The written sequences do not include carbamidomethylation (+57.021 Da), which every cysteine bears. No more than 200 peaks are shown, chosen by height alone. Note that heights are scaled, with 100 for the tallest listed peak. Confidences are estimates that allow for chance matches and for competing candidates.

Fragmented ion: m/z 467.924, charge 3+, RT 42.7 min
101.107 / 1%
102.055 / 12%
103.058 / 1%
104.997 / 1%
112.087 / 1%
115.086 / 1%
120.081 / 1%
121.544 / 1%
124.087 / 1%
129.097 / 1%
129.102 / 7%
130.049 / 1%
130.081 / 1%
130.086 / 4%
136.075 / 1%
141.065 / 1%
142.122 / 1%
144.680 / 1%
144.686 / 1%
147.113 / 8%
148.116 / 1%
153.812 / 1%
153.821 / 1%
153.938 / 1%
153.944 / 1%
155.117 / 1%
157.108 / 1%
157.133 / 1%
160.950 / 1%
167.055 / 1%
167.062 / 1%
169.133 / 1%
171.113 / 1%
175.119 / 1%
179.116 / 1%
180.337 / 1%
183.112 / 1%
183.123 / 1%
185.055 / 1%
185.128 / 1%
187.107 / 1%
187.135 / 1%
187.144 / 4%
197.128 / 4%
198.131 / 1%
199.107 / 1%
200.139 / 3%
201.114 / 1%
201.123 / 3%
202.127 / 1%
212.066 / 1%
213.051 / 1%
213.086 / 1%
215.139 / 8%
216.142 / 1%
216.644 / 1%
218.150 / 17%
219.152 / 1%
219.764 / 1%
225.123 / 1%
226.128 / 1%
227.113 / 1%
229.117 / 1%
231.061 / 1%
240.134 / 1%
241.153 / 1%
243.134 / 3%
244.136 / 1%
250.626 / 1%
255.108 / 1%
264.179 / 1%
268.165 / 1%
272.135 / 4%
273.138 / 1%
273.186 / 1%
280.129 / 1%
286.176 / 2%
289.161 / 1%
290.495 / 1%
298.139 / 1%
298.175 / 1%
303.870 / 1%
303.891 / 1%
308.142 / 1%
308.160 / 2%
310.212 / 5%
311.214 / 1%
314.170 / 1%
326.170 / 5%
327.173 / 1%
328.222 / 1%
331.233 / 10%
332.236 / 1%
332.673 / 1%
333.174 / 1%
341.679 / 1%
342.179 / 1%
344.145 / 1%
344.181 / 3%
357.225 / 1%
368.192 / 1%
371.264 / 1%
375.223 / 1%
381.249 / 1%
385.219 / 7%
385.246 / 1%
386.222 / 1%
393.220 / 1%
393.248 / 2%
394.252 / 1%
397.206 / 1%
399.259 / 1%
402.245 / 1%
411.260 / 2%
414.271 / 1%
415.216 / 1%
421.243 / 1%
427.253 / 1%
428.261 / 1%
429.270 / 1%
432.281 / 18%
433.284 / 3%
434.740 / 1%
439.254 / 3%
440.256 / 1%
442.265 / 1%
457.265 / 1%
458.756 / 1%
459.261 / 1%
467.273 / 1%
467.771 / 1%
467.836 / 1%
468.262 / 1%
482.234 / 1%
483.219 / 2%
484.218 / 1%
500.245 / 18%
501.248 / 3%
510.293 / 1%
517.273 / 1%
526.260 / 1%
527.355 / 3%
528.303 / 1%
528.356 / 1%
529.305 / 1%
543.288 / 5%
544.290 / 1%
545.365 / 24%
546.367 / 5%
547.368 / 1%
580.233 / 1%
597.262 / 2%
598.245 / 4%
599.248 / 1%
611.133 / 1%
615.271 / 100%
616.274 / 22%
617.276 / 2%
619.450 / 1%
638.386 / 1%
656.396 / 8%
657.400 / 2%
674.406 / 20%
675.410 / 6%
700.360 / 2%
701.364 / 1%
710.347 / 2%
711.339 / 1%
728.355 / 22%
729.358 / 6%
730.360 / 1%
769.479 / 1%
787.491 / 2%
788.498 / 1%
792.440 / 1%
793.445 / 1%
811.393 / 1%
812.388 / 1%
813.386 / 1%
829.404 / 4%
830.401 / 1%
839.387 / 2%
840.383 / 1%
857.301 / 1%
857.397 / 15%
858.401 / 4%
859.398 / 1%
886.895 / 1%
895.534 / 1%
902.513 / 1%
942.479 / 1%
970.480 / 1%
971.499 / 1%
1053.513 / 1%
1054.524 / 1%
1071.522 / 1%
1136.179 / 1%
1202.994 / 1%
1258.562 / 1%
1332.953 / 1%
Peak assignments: 147.11 y1 +K, 218.15 y2 +A, 331.23 y3 +L, 432.28 y4 +T, 216.64 y4²⁺, 545.37 y5 +L, 273.19 y5²⁺, 674.41 y6 +E, 787.49 y7 +L, 902.51 y8 +D, 272.14 b2 +RD, 385.22 b3 +I, 500.25 b4 +D, 250.63 b4²⁺, 615.27 b5 +D, 308.14 b5²⁺, 728.36 b6 +L, 857.40 b7 +E, 970.48 b8 +L, 1071.52 b9 +T, 129.10 y1-H2O, 130.09 y1-NH3, 200.14 y2-H2O, 201.12 y2-NH3, 414.27 y4-H2O, 527.36 y5-H2O, 264.18 y5-H2O²⁺, 656.40 y6-H2O, 769.48 y7-H2O, 385.25 y7-H2O²⁺, 255.11 b2-NH3, 368.19 b3-NH3, 482.23 b4-H2O, 483.22 b4-NH3, 597.26 b5-H2O, 598.25 b5-NH3, 710.35 b6-H2O, 839.39 b7-H2O, 1053.51 b9-H2O, 357.23 a3, 700.36 a6, 829.40 a7, 157.13 int(LA-CO), 185.13 int(LA), 187.14 int(LT-CO), 197.13 int(LT-H2O), 215.14 int(LT), 225.12 int(LE-H2O), 229.12 int(DI), 231.06 int(DD), 243.13 int(LE), 268.17 int(TLA-H2O), 286.18 int(TLA), 310.21 int(LTL-H2O), 326.17 int(ELT-H2O), 328.22 int(LTL), 344.15 int(DID), 344.18 int(ELT), 399.26 int(LTLA), 457.27 int(LELT), 101.11 K immonium, 102.06 E immonium, 112.09 R-NH3 immonium, 103.06 E immonium+i, 148.12 y1+i, 198.13 int(LT-H2O)+i, 202.13 y2-NH3+i, 216.14 int(LT)+i, 219.15 y2+i, 226.13 int(LE-H2O)+i, 244.14 int(LE)+i, 273.14 b2+i, 311.21 int(LTL-H2O)+i, 327.17 int(ELT-H2O)+i, 332.24 y3+i, 386.22 b3+i, 433.28 y4+i, 484.22 b4-NH3+i, 501.25 b4+i, 528.36 y5-H2O+i, 546.37 y5+i, 547.37 y5+2i, 599.25 b5-NH3+i, 616.27 b5+i, 617.28 b5+2i, 657.40 y6-H2O+i, 675.41 y6+i, 701.36 a6+i, 729.36 b6+i, 730.36 b6+2i, 788.50 y7+i, 830.40 a7+i, 858.40 b7+i, 859.40 b7+2i, 1054.52 b9-H2O+i
Suggested sequence: RDIDDLELTLAK (0.99)
Molecular formula: C60H104N16O22 | Theoretical neutral mass: 1400.7511 Da | Explained intensity: 89% | Bonds covered: 10 of 11 | Residues the ladder does not order: R1-D2

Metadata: The material is from Homo sapiens. Conditions of this sample: material: right atrium biopsy; clinical group: mitral valve regurgitation; fraction: 1. Protease used: trypsin. Tandem mass spectra were obtained on Q Exactive by means of HCD fragmentation.